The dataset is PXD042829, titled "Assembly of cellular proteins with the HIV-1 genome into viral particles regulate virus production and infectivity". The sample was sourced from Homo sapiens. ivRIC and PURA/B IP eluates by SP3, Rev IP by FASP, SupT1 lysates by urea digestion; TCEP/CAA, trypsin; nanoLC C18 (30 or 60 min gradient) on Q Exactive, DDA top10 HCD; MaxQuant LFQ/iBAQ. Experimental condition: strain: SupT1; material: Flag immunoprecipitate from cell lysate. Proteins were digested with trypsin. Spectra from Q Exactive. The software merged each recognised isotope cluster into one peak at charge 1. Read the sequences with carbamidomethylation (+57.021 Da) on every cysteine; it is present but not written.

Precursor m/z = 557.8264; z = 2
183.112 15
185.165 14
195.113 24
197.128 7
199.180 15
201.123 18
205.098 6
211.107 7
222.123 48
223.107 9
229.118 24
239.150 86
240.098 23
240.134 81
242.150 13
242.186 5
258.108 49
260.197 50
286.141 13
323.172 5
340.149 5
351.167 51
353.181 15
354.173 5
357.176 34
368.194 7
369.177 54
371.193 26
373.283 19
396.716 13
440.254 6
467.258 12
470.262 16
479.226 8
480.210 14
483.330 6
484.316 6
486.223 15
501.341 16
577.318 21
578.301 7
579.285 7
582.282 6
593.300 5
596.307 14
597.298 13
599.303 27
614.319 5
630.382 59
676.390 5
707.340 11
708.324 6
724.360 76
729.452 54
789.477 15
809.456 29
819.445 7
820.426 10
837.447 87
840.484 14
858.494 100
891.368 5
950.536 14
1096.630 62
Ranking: {"QKEVEQLIK": "99%"}
Modified residues: none
Elemental formula: C49H87N13O16
Theoretical neutral mass: 1113.6394 Da
Precursor error: -1.0 ppm
Intensity explained: 67%
Protein match: Proteasome subunit alpha type-4 (PSMA4, P25789)
Observed mass: 1113.638 Da
Stretches of unproven order: Q1-K2, I8-K9
Peak labels:
  858.494 y7
  837.447 b7-18
  239.150 b2-18
  240.134 b2-17
  724.360 b6-18
  630.382 y5
  369.177 b3-17
  729.452 y6
  260.197 y2
  258.108 internal EQ
  357.176 internal VEQ
  371.193 internal EQL
  229.118 internal EV
  240.098 internal EQ-18
  373.283 y3
  201.123 internal EV-28
  501.341 y4
  470.262 internal VEQL
  486.223 internal EVEQ
  353.181 internal EQL-18
  840.484 y7-18
  596.307 b5-18
  950.536 b8-18
  242.150 internal QL
  467.258 b4-18
  368.194 b3-18
  211.107 internal EV-18
  484.316 y4-17
  483.330 y4-18
  614.319 b5
  242.186 y2-18